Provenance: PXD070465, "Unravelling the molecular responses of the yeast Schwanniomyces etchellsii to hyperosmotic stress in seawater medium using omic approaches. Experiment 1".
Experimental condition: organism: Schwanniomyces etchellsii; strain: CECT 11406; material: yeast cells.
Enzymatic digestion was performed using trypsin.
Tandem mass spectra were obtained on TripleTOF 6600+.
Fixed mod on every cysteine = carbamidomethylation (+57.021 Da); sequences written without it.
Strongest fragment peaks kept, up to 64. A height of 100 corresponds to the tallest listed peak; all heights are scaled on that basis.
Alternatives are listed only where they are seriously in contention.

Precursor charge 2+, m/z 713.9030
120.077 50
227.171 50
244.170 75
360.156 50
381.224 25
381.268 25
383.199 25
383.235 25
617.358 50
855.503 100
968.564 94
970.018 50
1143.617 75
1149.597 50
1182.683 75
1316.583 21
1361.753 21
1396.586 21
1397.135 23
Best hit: LMDVIEAANILPK
Probability correct: 0.90
PTMs: none; Chemical formula: C64H111N15O19S; Monoisotopic mass: 1425.7901 Da; Bond coverage: 5 of 12; Residues the ladder does not order: L1-M2, E6-L11, P12-K13
Ion assignments: {"y2": 244.170, "y8": 855.503, "y9": 968.564, "y11": 1182.683, "b3": 360.156}